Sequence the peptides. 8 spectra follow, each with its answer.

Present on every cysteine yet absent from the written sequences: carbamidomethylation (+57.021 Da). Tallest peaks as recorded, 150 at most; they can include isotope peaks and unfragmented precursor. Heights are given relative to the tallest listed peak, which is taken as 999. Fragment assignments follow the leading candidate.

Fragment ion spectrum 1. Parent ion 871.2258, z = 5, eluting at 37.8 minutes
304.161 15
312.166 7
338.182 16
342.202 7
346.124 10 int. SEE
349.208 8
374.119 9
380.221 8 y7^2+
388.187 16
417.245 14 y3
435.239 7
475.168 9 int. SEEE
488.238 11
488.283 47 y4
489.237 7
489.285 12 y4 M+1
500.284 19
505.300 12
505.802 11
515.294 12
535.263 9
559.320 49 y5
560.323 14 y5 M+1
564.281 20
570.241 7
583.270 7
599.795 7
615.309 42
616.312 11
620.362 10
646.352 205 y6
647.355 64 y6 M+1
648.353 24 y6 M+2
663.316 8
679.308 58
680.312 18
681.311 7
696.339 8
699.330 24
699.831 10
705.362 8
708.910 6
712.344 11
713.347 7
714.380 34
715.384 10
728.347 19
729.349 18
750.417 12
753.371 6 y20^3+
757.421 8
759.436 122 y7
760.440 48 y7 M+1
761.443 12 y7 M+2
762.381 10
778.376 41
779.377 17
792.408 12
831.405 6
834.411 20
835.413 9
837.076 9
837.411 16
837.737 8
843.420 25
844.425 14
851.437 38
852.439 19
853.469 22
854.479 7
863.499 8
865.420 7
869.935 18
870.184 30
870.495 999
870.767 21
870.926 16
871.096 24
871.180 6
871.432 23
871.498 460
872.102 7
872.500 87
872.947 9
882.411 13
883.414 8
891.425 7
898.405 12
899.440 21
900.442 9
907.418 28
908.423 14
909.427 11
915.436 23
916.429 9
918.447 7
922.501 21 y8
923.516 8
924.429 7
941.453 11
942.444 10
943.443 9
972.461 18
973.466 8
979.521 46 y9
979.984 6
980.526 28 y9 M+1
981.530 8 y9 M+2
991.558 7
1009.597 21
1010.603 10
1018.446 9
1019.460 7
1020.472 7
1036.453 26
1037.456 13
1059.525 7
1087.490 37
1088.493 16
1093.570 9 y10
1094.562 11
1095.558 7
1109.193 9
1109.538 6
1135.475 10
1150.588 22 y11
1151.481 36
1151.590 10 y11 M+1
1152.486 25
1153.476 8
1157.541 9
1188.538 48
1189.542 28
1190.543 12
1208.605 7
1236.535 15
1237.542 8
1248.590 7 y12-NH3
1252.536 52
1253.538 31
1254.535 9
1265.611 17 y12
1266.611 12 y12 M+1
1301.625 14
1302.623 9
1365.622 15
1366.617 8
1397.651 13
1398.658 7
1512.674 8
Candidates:
1. (ac)-TMMARKMKDTDSEEEIREAFRVFDKDGNGYISAAELR - probable, 90%
Mods: acetylation on the N-terminus
Matched intensity: 20%
Neutral mass: 4351.093 Da

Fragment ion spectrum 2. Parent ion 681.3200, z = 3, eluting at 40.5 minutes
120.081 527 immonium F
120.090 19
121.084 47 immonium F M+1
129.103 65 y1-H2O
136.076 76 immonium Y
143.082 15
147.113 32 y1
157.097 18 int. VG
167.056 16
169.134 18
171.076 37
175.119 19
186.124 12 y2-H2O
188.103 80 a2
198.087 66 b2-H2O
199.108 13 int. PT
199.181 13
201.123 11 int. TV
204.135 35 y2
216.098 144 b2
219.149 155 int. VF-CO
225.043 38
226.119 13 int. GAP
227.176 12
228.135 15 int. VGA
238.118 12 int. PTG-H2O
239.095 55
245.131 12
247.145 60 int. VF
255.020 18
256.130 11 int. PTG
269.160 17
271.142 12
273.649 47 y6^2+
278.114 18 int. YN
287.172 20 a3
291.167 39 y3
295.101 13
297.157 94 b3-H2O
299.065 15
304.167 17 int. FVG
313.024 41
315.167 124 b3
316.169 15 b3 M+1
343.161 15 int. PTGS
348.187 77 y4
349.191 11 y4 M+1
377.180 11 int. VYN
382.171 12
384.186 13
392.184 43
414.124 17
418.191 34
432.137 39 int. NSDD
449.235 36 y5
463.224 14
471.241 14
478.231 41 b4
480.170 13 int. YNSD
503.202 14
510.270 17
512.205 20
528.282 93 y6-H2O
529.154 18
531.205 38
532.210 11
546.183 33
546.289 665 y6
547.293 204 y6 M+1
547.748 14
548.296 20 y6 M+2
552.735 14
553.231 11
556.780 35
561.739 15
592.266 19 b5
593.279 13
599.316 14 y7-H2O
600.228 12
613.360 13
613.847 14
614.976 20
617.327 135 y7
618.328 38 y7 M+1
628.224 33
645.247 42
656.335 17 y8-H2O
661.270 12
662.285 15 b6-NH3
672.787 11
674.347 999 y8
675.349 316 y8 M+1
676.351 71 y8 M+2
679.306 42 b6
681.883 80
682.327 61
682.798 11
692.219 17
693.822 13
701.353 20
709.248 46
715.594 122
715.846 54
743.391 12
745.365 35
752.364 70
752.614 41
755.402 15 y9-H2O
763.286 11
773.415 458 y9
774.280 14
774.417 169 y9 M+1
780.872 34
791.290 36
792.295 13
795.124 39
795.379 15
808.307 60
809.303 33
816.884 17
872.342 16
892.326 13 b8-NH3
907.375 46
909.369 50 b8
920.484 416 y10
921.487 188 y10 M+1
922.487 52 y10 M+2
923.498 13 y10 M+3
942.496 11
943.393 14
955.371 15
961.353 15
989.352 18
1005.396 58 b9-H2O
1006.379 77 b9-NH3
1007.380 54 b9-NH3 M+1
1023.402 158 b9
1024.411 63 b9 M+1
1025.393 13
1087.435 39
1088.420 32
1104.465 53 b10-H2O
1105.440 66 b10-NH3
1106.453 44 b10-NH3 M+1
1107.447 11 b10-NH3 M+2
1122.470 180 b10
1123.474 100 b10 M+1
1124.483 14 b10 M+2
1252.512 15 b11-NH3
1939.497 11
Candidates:
1. NTVYNSDDNVFVGAPTGSGK - confident, 99%
Mods: none
Matched intensity: 78%
Source protein: U5 small nuclear ribonucleoprotein 200 kDa helicase (SNRNP200, O75643)
Neutral mass: 2040.938 Da

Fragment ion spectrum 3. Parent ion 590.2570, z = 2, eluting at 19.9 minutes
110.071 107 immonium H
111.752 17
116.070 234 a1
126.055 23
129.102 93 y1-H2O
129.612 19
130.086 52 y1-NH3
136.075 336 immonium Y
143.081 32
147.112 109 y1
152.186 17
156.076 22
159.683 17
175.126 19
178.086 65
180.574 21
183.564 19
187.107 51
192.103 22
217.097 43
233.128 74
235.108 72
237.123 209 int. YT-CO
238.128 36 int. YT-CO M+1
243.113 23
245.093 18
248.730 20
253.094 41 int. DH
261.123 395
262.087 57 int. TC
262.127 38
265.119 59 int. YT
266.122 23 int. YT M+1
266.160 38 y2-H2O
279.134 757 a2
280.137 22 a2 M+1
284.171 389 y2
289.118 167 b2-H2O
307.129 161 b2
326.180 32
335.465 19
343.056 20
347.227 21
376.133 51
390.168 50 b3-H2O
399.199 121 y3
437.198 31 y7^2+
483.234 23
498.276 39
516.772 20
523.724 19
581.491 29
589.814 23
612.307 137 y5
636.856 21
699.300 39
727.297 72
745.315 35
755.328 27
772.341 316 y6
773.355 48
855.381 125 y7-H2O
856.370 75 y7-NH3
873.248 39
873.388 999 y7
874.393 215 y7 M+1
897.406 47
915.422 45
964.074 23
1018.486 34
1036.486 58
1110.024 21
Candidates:
1. (ac)-TYTCNVDHK - confident, 99%
Mods: acetylation on the N-terminus
Matched intensity: 73%
Neutral mass: 1178.499 Da

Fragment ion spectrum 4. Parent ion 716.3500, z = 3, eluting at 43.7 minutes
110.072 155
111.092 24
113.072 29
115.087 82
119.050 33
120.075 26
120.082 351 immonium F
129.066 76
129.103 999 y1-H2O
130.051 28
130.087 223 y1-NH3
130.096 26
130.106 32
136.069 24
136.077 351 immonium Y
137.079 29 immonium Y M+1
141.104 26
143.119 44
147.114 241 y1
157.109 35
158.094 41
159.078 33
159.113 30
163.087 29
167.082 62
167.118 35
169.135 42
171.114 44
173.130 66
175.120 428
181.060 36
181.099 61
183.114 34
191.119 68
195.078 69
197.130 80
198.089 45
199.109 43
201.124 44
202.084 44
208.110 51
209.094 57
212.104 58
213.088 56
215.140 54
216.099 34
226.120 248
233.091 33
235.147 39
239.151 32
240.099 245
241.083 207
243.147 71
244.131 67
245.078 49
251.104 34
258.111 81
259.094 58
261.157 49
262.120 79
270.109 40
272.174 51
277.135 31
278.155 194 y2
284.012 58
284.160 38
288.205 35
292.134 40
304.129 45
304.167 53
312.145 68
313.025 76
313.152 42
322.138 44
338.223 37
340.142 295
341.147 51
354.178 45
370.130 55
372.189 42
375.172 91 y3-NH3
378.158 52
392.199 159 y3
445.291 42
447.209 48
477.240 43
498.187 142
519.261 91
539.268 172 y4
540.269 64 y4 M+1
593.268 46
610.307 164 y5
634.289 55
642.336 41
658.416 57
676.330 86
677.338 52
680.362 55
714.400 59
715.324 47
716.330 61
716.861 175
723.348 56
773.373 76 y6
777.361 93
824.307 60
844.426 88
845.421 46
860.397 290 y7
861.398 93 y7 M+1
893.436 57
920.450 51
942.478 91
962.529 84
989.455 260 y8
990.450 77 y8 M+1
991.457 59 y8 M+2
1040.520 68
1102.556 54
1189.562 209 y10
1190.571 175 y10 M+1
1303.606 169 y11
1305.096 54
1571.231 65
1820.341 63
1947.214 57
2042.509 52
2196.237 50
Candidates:
1. (carb)-RDKVSSKNSLESYAFNMK - probable, 85%
2. other - unlikely, 15%
Mods: carbamylation on the N-terminus
Matched intensity: 39%
Source protein: Heat shock cognate 71 kDa protein (HSPA8, P11142)
Neutral mass: 2146.028 Da

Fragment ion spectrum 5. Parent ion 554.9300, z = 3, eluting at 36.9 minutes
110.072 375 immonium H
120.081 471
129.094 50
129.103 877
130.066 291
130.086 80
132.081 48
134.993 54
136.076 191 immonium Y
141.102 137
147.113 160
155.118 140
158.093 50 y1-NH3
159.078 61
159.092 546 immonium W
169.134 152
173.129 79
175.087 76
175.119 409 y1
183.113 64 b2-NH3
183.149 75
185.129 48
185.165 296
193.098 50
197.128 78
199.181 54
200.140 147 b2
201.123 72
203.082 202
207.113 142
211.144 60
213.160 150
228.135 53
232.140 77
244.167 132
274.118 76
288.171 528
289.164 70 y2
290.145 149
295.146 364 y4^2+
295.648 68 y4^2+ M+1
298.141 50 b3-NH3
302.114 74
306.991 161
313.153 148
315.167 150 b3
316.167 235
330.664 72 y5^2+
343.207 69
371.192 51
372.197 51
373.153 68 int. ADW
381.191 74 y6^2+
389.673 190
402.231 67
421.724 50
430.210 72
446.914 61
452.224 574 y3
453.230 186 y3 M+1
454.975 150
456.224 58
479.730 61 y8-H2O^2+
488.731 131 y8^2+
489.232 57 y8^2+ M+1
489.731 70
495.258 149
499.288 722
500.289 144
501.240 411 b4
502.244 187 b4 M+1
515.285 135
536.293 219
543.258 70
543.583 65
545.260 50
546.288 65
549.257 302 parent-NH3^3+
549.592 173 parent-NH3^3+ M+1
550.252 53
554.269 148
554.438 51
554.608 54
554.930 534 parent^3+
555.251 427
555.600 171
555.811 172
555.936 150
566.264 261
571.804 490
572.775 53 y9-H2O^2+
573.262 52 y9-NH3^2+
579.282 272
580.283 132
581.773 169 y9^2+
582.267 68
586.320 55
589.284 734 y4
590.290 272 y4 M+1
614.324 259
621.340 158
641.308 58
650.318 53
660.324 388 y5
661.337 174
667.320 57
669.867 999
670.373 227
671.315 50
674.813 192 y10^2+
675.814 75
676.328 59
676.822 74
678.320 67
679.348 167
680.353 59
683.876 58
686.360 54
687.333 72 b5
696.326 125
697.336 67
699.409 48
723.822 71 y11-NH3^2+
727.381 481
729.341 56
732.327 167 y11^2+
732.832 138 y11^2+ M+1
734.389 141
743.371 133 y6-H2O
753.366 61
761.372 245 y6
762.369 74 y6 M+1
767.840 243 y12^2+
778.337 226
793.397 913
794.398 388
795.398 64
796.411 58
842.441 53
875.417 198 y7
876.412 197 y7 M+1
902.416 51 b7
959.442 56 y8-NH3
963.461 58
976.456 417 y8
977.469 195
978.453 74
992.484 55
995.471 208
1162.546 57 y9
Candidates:
1. KADWWTNTAHYNR - confident, 99%
Mods: none
Matched intensity: 36%
Source protein: Pre-mRNA-processing-splicing factor 8 (PRPF8, Q6P2Q9)
Neutral mass: 1661.768 Da

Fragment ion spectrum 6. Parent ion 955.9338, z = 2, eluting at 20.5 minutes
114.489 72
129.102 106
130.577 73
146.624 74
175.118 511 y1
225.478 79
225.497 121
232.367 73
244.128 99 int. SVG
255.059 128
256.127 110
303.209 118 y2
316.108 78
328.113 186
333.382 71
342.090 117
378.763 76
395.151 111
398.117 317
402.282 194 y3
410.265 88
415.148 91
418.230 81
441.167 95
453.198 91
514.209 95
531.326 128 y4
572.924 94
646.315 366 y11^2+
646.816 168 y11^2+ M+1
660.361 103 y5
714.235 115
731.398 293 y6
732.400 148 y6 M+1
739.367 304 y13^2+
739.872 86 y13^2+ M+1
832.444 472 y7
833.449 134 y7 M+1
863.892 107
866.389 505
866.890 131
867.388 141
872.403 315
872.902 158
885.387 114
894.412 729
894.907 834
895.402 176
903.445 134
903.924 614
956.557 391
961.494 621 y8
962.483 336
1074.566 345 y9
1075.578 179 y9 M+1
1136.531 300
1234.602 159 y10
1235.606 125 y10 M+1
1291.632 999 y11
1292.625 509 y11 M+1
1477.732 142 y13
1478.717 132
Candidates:
1. (ac)-M(ox)EDSVGCLETAEEVKR - probable, 90%
Mods: acetylation on the N-terminus and oxidation on M1
Matched intensity: 45%
Source protein: Myosin-9 (MYH9, P35579)
Neutral mass: 1909.853 Da

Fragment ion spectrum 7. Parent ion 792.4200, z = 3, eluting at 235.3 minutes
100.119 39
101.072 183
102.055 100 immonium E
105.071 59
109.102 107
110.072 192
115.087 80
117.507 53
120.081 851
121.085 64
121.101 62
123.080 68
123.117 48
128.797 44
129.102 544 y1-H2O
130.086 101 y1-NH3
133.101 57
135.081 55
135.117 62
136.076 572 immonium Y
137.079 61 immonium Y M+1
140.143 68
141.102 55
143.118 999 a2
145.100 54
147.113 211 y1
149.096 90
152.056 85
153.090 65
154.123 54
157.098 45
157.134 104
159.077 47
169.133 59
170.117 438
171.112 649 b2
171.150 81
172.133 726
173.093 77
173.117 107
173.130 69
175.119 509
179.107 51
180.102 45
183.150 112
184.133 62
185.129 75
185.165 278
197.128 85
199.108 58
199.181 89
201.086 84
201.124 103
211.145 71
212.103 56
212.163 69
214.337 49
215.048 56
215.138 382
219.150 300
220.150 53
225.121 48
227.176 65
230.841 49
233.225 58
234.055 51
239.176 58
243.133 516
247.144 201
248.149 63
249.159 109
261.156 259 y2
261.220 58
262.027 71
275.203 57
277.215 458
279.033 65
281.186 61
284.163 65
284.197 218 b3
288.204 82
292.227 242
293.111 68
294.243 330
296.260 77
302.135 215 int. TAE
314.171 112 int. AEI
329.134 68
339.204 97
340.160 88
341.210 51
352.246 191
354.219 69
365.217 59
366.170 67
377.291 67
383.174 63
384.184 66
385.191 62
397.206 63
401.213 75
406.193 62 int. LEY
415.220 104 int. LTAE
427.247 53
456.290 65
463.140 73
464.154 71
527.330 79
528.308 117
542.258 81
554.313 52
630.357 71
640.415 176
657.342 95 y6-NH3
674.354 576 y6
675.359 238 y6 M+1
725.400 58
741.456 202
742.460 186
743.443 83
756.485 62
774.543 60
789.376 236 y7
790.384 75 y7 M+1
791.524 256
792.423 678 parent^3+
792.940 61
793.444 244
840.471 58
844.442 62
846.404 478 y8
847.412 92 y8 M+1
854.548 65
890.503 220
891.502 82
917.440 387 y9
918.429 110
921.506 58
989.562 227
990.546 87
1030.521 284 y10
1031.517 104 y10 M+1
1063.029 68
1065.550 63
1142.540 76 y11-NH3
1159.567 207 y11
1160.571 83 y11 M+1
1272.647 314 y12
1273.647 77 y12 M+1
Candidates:
1. AVLEYLTAEILELAGN(deam)AARDNK - confident, 99%
Mods: deamidation on N16
Matched intensity: 37%
Neutral mass: 2374.238 Da

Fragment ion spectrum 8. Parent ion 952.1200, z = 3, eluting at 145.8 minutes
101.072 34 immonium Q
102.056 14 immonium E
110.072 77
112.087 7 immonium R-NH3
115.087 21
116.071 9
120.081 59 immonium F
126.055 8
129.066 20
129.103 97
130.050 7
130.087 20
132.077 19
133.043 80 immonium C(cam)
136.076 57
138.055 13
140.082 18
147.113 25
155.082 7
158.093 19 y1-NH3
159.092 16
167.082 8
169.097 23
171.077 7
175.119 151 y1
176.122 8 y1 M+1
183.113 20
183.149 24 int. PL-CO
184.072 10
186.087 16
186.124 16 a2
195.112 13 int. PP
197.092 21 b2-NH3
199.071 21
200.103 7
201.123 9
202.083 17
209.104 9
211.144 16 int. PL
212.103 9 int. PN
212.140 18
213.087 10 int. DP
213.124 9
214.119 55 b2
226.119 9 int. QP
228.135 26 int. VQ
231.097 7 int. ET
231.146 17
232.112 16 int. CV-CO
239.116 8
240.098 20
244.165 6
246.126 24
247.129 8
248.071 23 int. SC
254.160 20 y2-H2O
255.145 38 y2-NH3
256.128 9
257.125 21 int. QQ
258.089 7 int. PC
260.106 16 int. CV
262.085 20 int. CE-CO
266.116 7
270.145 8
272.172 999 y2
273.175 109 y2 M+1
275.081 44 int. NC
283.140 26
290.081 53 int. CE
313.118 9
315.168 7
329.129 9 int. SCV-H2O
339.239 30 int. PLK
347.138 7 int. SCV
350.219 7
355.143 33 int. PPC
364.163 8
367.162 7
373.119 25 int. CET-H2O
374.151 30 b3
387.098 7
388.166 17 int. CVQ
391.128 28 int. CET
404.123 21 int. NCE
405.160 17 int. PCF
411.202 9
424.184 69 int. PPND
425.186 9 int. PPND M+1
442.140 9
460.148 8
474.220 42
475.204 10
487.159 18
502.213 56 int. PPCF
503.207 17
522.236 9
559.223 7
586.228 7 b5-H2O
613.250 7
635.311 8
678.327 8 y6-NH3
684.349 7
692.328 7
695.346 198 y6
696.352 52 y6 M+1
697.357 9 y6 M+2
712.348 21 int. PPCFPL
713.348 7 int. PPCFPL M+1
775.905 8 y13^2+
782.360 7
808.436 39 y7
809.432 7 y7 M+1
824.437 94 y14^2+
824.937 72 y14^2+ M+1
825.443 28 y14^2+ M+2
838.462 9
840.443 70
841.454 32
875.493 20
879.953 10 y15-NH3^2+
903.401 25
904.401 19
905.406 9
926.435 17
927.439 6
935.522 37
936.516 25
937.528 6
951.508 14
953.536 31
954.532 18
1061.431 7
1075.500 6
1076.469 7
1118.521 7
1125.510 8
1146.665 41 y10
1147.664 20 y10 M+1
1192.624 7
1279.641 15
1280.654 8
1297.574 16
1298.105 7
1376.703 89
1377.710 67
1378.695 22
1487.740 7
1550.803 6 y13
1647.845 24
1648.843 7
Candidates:
1. VNCETSCVQQPPCFPLKIPPNDPR selected as M+1 - probable, 85%
2. other - unlikely, 15%
Mods: only the fixed ones
Matched intensity: 65%
Source protein: Myeloperoxidase (MPO, P05164)
Neutral mass: 2853.338 Da (M+1 peak)

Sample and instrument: Origin (species): Homo sapiens. Fragmentation method: HCD.